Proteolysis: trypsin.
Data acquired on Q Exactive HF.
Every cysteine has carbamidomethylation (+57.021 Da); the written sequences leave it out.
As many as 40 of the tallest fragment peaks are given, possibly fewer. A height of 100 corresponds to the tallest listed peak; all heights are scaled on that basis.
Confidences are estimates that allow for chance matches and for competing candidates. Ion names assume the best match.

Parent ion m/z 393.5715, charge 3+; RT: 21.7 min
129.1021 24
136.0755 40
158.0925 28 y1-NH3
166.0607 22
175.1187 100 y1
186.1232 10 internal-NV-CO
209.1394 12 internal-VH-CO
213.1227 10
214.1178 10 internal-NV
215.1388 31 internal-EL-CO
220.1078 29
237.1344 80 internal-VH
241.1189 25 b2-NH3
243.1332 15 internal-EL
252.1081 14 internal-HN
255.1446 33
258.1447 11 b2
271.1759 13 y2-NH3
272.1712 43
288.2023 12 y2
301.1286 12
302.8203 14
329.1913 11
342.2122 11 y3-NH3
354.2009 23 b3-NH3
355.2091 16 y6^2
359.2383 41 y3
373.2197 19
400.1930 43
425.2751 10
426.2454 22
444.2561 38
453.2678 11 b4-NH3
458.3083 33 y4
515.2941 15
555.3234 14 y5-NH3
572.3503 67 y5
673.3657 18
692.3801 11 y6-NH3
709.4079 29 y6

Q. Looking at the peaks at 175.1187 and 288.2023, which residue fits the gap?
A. The gap comes to 113.0836. The residue that fits is leucine or isoleucine (L/I), residue mass 113.0841.

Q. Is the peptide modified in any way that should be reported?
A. No.

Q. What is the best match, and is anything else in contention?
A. KELVHNVALR (99%)

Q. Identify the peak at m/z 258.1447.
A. m/z 258.1447 is b2: the first 2 residues (KE), charge 1+.

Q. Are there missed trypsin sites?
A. 1 altogether: after K1.

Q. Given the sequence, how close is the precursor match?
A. The theoretical value, m/z 393.5717, yields a relative error of -0.4 ppm.

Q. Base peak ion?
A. Peak at m/z 175.1187, assigned y1: the last residue (R), charge 1+.